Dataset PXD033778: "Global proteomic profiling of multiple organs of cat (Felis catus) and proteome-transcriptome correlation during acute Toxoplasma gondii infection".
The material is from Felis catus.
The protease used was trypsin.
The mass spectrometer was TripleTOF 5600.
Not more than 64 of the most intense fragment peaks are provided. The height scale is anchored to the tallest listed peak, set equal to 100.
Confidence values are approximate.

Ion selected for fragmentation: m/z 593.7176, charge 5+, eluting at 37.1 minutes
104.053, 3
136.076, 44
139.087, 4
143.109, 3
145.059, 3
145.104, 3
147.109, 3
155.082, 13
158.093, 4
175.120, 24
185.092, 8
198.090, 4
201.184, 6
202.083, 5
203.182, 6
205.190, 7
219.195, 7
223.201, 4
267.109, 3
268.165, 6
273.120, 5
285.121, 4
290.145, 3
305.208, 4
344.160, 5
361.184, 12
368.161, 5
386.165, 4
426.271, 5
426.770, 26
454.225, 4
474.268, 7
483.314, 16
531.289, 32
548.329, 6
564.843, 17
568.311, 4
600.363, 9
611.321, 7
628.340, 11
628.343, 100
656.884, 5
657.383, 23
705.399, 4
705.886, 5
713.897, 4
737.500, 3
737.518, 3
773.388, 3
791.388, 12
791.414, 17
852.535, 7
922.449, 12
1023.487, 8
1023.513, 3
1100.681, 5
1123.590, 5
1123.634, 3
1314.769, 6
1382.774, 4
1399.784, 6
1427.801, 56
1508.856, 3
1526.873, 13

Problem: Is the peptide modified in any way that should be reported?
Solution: Yes, the peptide is modified: an iTRAQ 8-plex tag on the N-terminus and an iTRAQ 8-plex tag on K1.

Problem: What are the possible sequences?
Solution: (+304.21)-K(+304.21)DLYANNVLSGGTTMYPGIADR [0.99]

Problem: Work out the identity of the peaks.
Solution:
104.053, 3 immonium M
136.076, 44 immonium Y
139.087, 4 n/a
143.109, 3 n/a
145.059, 3 int SG
145.104, 3 n/a
147.109, 3 n/a
155.082, 13 int PG
158.093, 4 y1-NH3
175.120, 24 y1
185.092, 8 n/a
198.090, 4 n/a
201.184, 6 n/a
202.083, 5 int SGG
203.182, 6 n/a
205.190, 7 n/a
219.195, 7 n/a
223.201, 4 n/a
267.109, 3 n/a
268.165, 6 int PGI
273.120, 5 y2-NH3
285.121, 4 n/a
290.145, 3 y2
305.208, 4 n/a
344.160, 5 y3-NH3
361.184, 12 y3
368.161, 5 n/a
386.165, 4 n/a
426.271, 5 n/a
426.770, 26 b2(2+)
454.225, 4 int PGIAD
474.268, 7 y4
483.314, 16 b3(2+)
531.289, 32 y5
548.329, 6 n/a
564.843, 17 b4(2+)
568.311, 4 n/a
600.363, 9 b5(2+)
611.321, 7 y6-NH3
628.340, 11 y6
628.343, 100 n/a
656.884, 5 n/a
657.383, 23 b6(2+)
705.399, 4 b7-H2O(2+)
705.886, 5 b7-NH3(2+)
713.897, 4 n/a
737.500, 3 n/a
737.518, 3 b1
773.388, 3 y7-H2O
791.388, 12 n/a
791.414, 17 y7
852.535, 7 b2
922.449, 12 y8
1023.487, 8 y9
1023.513, 3 n/a
1100.681, 5 n/a
1123.590, 5 n/a
1123.634, 3 n/a
1314.769, 6 n/a
1382.774, 4 n/a
1399.784, 6 n/a
1427.801, 56 b7
1508.856, 3 b8-H2O
1526.873, 13 b8

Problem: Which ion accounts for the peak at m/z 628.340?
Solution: The ion observed at m/z 628.340 is y6. It represents the last 6 residues (PGIADR), charge 1+.